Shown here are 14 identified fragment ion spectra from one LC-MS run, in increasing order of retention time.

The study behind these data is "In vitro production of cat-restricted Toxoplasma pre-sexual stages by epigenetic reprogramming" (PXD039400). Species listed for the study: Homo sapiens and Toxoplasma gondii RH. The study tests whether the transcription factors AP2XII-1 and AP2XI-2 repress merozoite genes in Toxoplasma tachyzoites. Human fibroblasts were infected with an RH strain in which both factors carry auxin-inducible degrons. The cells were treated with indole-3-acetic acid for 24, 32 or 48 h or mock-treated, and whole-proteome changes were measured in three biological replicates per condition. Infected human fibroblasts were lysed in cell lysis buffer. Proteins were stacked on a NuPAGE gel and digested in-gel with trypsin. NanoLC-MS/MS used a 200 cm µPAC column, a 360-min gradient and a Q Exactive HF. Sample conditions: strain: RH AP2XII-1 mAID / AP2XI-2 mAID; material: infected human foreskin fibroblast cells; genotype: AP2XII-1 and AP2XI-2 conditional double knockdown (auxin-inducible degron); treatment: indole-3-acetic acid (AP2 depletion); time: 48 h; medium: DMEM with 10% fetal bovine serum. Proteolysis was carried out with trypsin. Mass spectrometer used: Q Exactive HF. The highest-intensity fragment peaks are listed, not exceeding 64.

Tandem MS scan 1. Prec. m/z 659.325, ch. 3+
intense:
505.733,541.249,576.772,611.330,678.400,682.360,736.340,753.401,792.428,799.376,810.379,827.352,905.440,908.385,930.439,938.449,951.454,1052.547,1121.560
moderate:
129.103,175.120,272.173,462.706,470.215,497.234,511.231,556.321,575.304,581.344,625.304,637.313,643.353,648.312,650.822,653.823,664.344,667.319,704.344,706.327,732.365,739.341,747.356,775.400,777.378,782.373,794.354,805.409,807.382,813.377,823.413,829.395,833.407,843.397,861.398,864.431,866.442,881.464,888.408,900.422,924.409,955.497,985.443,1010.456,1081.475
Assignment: GQTSHVGC[+57.0215]PPYNPPHVTK
Match probability: 90%
Not ruled out: -
Mods: carbamidomethylation on C8; Chemical formula: C86H130N26O26S; Intensity explained: 26%; Organism: Toxoplasma gondii; Residues the ladder does not order: G1-H5, V6-G7, P14-K18
Fragment assignments: 827.352 b(8), 678.400 y(6), 951.454 y(17)-17^2, 1052.547 y(9), 792.428 y(7), 575.304 y(10)^2, 667.319 b(7), 511.231 b(5), 775.400 y(7)-17, 955.497 y(8), 924.409 b(9), 129.103 y(1)-18, 462.706 b(9)^2, 581.344 y(5)

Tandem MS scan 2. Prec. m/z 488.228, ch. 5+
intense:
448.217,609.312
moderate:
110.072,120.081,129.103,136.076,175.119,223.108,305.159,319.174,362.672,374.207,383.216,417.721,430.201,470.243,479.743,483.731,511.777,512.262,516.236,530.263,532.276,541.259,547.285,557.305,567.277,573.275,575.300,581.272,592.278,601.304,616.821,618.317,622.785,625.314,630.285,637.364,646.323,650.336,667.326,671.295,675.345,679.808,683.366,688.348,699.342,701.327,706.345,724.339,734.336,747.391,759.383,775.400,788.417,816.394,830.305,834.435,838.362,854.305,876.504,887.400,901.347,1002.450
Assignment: KFPGYSKPEGEGEGSYDPEAHR
Match probability: 90%
Not ruled out: -
Mods: none; Chemical formula: C107H153N29O37; Intensity explained: 28%; Organism: Toxoplasma gondii; Residues the ladder does not order: K1-E13, G14-S15, A20-H21
Fragment assignments: 609.312 y(5), 724.339 y(6), 305.159 y(5)^2, 512.262 y(4), 383.216 y(3), 175.119 y(1), 136.076 Y immonium, 516.236 y(9)^2, 887.400 y(7), 575.300 b(5)-18, 362.672 y(6)^2, 120.081 F immonium, 110.072 H immonium

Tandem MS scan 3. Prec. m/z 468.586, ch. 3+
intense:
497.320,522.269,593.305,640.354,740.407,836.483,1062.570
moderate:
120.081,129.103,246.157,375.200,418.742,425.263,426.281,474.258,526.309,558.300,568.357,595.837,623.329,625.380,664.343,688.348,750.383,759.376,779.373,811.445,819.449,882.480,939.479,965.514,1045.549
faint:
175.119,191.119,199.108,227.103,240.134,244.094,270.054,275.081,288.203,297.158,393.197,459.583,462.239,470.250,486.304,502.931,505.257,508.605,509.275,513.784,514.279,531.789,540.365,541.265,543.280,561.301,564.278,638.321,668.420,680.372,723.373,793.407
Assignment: RVVAAAGDAAFEAR
Match probability: 99%
Not ruled out: -
Mods: none; Chemical formula: C60H98N20O19; Intensity explained: 49%; Residues the ladder does not order: R1-A4
Fragment assignments: 740.407 b(8), 522.269 y(4), 593.305 y(5), 497.320 b(5), 664.343 y(6), 811.445 b(9), 625.380 b(7), 568.357 b(6), 779.373 y(7), 426.281 b(4), 375.200 y(3), 882.480 b(10), 246.157 y(2), 120.081 F immonium, 540.365 a(6), 175.119 y(1), 244.094 int. AGD, 297.158 y(5)^2

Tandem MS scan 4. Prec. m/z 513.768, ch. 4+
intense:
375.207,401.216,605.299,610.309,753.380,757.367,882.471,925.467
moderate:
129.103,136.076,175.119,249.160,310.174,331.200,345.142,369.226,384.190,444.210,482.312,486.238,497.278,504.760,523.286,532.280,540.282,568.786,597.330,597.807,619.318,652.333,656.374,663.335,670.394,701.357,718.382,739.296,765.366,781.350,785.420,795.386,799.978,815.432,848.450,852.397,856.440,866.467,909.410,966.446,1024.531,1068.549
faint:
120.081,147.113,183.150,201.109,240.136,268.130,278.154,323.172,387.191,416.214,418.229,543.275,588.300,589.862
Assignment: KVGIEQTHDAGTPITEPMK
Match probability: 99%
Not ruled out: -
Mods: none; Chemical formula: C88H146N24O30S; Intensity explained: 30%; Organism: Toxoplasma gondii; Residues the ladder does not order: K1-D9, T15-E16
Fragment assignments: 605.299 y(5), 375.207 y(3), 610.309 b(12)-18^2, 568.786 b(11)^2, 504.760 b(9)^2, 815.432 y(7), 701.357 y(6)-17, 129.103 y(1)-18, 619.318 b(12)^2, 540.282 b(10)^2, 718.382 y(6), 486.238 y(4)-18, 345.142 int. DAGT, 147.113 y(1), 278.154 y(2)
Likely interfering peptide: LVEKGEPDGVLPER [z=3] - 175.119 y(1), 401.216 y(3), 670.394 y(6), 785.420 y(7), 882.471 y(8), 925.467 b(9), 1024.531 b(10)

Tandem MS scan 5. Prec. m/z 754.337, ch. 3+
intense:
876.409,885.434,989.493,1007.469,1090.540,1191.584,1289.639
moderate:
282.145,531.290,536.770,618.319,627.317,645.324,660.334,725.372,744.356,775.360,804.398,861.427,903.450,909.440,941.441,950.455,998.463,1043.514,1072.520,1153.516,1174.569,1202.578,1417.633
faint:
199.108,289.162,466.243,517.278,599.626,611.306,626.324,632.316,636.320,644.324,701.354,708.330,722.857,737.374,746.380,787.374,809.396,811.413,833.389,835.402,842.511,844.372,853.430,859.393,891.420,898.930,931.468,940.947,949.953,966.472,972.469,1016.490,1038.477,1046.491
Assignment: SC[+57.0215]DEPVRPETNDGWTVENR
Match probability: 99%
Not ruled out: -
Mods: carbamidomethylation on C2; Chemical formula: C92H141N29O36S; Intensity explained: 21%; Organism: Toxoplasma gondii; Residues the ladder does not order: S1-C2, P5-V6, P8-D12, V16-E17, N18-R19
Fragment assignments: 885.434 y(15)^2, 1007.469 y(17)^2, 861.427 y(7), 618.319 y(5), 1417.633 y(12), 998.463 y(17)-18^2, 1153.516 b(10)-18, 804.398 y(6), 941.441 y(16)-17^2, 949.953 y(16)^2, 787.374 y(13)^2, 940.947 y(16)-18^2, 844.372 b(7), 517.278 y(4), 289.162 y(2)
Likely interfering peptide: TDPTTLTDEEINR [z=2] - 531.290 y(4), 660.334 y(5), 775.360 y(6), 876.409 y(7), 989.493 y(8), 1090.540 y(9), 1191.584 y(10)

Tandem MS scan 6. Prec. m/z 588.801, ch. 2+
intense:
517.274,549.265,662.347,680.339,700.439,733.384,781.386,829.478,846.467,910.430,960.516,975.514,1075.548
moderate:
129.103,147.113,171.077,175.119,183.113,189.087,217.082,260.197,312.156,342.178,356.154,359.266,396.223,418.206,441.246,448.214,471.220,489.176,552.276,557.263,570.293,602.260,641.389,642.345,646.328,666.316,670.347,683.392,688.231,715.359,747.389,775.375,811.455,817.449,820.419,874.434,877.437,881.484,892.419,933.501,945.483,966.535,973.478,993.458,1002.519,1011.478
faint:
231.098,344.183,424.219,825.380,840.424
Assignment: TDMENNIVIK
Match probability: 99%
Not ruled out: -
Mods: none; Chemical formula: C49H85N13O18S; Intensity explained: 23%; Organism: Toxoplasma gondii; Residues the ladder does not order: N5-I7
Fragment assignments: 829.478 y(7), 960.516 y(8), 1075.548 y(9), 700.439 y(6), 217.082 b(2), 359.266 y(3), 260.197 y(2), 471.220 int. ENNI, 147.113 y(1), 342.178 int. NNI, 441.246 int. NNIV, 489.176 int. MENN, 189.087 a(2), 129.103 y(1)-18, 688.231 b(6)-17

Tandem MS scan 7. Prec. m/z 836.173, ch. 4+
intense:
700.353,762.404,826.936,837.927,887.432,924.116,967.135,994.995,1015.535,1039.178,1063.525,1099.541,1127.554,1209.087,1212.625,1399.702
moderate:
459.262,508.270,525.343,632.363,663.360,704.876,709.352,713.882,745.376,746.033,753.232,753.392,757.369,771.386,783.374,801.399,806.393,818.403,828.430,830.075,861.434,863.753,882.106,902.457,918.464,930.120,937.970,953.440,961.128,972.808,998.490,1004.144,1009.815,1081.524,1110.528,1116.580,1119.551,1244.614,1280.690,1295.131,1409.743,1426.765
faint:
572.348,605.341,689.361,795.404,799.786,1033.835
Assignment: LLAQQQATAYQHGGAGSAVSERPSQAELPGYR
Match probability: 90%
Not ruled out: -
Mods: none; Chemical formula: C143H225N45O48; Intensity explained: 39%; Organism: Toxoplasma gondii; Residues the ladder does not order: A3-Q4, G16-V19, S20-E27, L28-R32
Fragment assignments: 994.995 y(20)^2, 1063.525 y(21)^2, 887.432 y(26)^3, 1209.087 y(23)^2, 1039.178 y(30)^3, 1127.554 y(22)^2, 863.753 y(25)^3, 830.075 y(24)^3, 709.352 y(21)^3, 1295.131 y(25)^2, 930.120 y(27)^3, 902.457 y(17)^2, 972.808 y(28)^3, 806.393 y(23)^3, 1244.614 y(24)^2, 937.970 y(18)^2, 918.464 b(19)-17^2, 745.376 y(13)^2, 605.341 y(5)
Likely interfering peptide: FPTLITHNDKLEDK [z=2] - 459.262 b(4), 572.348 b(5), 632.363 y(5), 861.434 y(7), 998.490 y(8), 1099.541 y(9), 1212.625 y(10), 1409.743 b(12), 1426.765 y(12)

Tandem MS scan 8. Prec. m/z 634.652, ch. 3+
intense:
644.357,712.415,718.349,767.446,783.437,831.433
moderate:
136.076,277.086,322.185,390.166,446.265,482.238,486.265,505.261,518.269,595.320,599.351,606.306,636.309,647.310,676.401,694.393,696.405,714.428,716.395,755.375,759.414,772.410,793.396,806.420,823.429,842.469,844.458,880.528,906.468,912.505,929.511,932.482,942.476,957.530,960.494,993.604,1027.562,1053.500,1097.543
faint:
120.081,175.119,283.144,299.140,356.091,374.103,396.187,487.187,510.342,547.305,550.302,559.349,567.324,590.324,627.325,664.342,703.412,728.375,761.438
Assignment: NPAQALVEM[+15.9949]TLAEQQSR
Match probability: 99%
Not ruled out: -
Mods: oxidation on M9; Chemical formula: C78H132N24O29S; Intensity explained: 34%; Organism: Toxoplasma gondii; Residues the ladder does not order: N1-A3, Q4-A5, Q14-S16
Fragment assignments: 718.349 y(6), 831.433 y(7), 932.482 y(8), 647.310 y(5), 694.393 b(7), 823.429 b(8), 518.269 y(4), 595.320 b(6), 1053.500 b(10)-18, 482.238 b(5), 906.468 b(9)-64, 283.144 b(3), 567.324 a(6), 175.119 y(1)

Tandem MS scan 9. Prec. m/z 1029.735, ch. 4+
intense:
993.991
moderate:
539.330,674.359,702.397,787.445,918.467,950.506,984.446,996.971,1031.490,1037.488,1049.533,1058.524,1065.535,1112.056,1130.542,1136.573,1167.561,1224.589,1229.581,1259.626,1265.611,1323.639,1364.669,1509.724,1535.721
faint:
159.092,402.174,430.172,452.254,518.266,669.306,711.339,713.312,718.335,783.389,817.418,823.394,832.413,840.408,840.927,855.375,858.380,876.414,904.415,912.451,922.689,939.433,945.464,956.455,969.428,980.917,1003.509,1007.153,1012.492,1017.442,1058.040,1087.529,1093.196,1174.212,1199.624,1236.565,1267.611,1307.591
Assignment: GGEWPALEEEGEEGQANAFKPPEKPDC[+57.0215]NVYLGVGTAGGR
Match probability: 90%
Not ruled out: -
Mods: carbamidomethylation on C27; Chemical formula: C178H267N49O62S; Intensity explained: 51%; Residues the ladder does not order: G1-W4, P5-L7, G11-Q15, A16-F19, P22-E23, P25-D26, C27-V29, G32-V33, G34-R39
Fragment assignments: 993.991 y(19)^2, 1535.721 y(15), 1229.581 y(35)^3, 1509.724 y(29)^2, 950.506 y(10), 1259.626 y(24)^2, 674.359 y(8), 1323.639 y(13), 787.445 y(9), 1049.533 y(20)-17^2, 1058.040 y(20)^2, 945.464 y(18)^2, 832.413 y(16)^2, 518.266 y(6), 669.306 int. PALEEE, 159.092 W immonium, 711.339 b(7), 969.428 b(9), 430.172 b(4), 402.174 a(4)

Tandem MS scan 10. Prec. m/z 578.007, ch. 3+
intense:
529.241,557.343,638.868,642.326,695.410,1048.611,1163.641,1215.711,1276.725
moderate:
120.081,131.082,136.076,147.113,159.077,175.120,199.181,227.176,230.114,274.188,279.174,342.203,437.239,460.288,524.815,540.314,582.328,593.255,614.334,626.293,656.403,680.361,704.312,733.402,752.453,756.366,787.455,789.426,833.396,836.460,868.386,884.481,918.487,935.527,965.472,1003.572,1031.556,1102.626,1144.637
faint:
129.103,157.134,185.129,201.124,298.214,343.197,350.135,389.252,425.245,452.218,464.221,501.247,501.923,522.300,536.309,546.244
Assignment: SAALILDIVRPYSSVK
Match probability: 99%
Not ruled out: -
Mods: none; Chemical formula: C79H134N20O23; Intensity explained: 50%; Organism: Toxoplasma gondii; Residues the ladder does not order: S1-A2, P11-V15
Fragment assignments: 1163.641 y(10), 1276.725 y(11), 638.868 y(11)^2, 695.410 y(12)^2, 1048.611 y(9), 787.455 y(14)^2, 836.460 y(7), 935.527 y(8), 680.361 y(6), 230.114 b(3), 159.077 b(2), 199.181 int. LI-28, 524.815 y(9)^2, 131.082 a(2), 582.328 y(10)^2, 342.203 int. ILD, 136.076 Y immonium, 147.113 y(1), 227.176 int. LI, 129.103 y(1)-18, 185.129 int. AL, 157.134 int. AL-28, 298.214 int. ALI, 343.197 b(4)
Likely interfering peptide: DYLHLPPEIVPATLR [z=3] - 175.120 y(1), 389.252 y(3), 460.288 y(4), 529.241 b(4), 557.343 y(5), 642.326 b(5), 965.472 b(8)

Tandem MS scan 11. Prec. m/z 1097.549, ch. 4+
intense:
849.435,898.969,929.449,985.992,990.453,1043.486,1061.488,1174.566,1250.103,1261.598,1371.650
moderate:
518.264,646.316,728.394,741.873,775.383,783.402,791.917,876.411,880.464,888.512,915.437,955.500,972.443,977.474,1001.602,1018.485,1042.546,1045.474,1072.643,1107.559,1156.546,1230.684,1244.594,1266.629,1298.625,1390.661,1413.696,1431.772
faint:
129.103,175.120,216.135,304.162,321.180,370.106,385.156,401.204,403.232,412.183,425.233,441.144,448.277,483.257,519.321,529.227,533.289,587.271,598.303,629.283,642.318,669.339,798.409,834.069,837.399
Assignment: SKPVLDKEQEESLVDVLSAQTEAVEATTQSLANTEQDVER
Match probability: 90%
Not ruled out: -
Mods: none; Chemical formula: C183H304N50O74; Intensity explained: 59%; Organism: Toxoplasma gondii; Residues the ladder does not order: S1-K2, P3-E11, S12-V14, S18-Q29, T34-E35
Fragment assignments: 1061.488 y(9), 990.453 y(8), 1371.650 y(12)-18, 849.435 b(15)^2, 1261.598 y(11), 1174.566 y(10), 898.969 b(16)^2, 1043.486 y(9)-18, 955.500 b(17)^2, 972.443 y(8)-18, 876.411 y(7), 1244.594 y(11)-17, 1266.629 b(11)-17, 791.917 b(14)^2, 783.402 b(14)-17^2, 1156.546 y(10)-18, 518.264 y(4), 646.316 y(5), 880.464 b(8)-17, 629.283 y(5)-17, 642.318 b(11)^2, 216.135 b(2), 403.232 y(3), 304.162 y(2), 401.204 int. TEAV, 175.120 y(1)

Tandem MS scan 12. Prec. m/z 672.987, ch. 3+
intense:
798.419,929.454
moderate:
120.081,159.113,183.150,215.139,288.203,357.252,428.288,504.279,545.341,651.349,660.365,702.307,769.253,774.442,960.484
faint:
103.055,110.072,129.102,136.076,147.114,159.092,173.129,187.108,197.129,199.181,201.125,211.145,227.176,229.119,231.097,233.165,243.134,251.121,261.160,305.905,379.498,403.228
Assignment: SVEEEWNTLMFFTDLR
Match probability: 90%
Not ruled out: -
Mods: none; Chemical formula: C91H133N21O29S; Intensity explained: 64%; Residues the ladder does not order: S1-V2, E3-L9, L15-R16
Fragment assignments: 929.454 y(7), 798.419 y(6), 651.349 y(5), 288.203 y(2), 120.081 F immonium, 504.279 y(4), 215.139 int. TL, 159.113 a(2), 403.228 y(3), 201.125 int. VE-28, 159.092 W immonium, 187.108 b(2), 197.129 int. TL-18, 229.119 int. VE

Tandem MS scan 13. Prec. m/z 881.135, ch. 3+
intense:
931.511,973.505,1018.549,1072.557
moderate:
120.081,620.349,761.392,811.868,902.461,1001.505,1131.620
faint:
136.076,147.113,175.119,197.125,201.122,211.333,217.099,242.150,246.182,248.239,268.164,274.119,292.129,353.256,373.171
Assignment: APLGIGEYTAVFSGFISGIDSELAVK
Match probability: 90%
Not ruled out: -
Mods: none; Chemical formula: C122H189N27O38; Intensity explained: 94%; Residues the ladder does not order: A1-T9, F12-F15, G18-I19, D20-A24
Fragment assignments: 1018.549 y(10), 1072.557 b(11), 973.505 b(10), 931.511 y(9), 902.461 b(9), 1001.505 y(10)-17, 1131.620 y(11), 761.392 y(7), 120.081 F immonium, 620.349 b(7)-18, 373.171 int. SGID, 274.119 int. FSG-18, 292.129 int. FSG, 246.182 y(2), 268.164 int. PLG, 136.076 Y immonium, 147.113 y(1), 201.122 int. IS

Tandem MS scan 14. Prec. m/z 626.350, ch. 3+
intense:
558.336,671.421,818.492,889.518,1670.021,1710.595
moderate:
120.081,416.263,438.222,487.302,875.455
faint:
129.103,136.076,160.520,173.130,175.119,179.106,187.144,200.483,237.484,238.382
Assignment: SLGM[+15.9949]AASAVALAFLAAGALR
Match probability: 90%
Not ruled out: -
Mods: oxidation on M4; Chemical formula: C83H141N23O24S; Intensity explained: 61%; Organism: Toxoplasma gondii; Residues the ladder does not order: S1-L11, G17-L19
Fragment assignments: 818.492 y(8), 558.336 y(6), 671.421 y(7), 889.518 y(9), 487.302 y(5), 416.263 y(4), 120.081 F immonium, 175.119 y(1), 173.130 a(2)